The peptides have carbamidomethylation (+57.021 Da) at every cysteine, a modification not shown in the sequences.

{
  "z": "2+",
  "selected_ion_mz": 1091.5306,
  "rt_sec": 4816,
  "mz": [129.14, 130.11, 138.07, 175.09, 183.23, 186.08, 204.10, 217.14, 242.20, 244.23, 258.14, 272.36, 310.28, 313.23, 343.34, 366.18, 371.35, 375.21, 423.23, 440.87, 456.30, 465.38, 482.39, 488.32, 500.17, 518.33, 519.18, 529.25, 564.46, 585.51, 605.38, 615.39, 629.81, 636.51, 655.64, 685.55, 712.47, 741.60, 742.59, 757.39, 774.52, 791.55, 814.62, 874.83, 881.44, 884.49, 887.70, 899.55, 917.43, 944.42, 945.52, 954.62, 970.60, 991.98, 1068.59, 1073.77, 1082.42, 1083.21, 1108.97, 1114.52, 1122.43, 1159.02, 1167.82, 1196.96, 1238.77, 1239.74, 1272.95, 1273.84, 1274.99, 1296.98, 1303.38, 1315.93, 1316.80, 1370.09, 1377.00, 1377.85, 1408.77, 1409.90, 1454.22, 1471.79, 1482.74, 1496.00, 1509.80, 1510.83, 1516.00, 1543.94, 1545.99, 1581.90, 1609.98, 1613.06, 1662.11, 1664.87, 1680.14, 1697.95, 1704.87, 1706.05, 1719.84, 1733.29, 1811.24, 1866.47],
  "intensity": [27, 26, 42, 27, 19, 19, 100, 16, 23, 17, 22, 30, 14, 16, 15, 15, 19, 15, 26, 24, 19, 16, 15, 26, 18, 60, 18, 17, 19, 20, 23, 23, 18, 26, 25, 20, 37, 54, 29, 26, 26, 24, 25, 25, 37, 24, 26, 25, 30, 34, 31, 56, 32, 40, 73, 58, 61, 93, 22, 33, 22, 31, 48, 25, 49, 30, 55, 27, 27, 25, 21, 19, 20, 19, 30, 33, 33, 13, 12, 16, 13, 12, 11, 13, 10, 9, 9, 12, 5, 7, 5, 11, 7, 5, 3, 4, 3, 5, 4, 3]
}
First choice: [+26.0157]-AGSMDNGDGIAVGWLGHPVFR
P(correct): 0.50
Runners-up: other (prob. 0.50)
Neutral mass: 2181.047 Da
Identified fragments:
ion	m/z
y1	175.09
b3	242.20
b5	488.32
y4	518.33
y4 13C	519.18
y6	712.47
b8-NH3	757.39
b18^2	881.44
b10	944.42
y9	1068.59
p-H2O^2	1082.42
b12	1114.52
y10	1167.82
y11	1238.77
y11 13C	1239.74
y13	1408.77
y13 13C	1409.90
b16-H2O	1509.80
b17	1664.87

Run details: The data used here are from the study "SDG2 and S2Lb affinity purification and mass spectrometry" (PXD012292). The sample is from Arabidopsis thaliana. The sample: material: seedlings; time: 10 days old. The peptides result from digestion with trypsin. Data were collected on Orbitrap Fusion. Expect fragment mass errors of up to 0.5 m/z.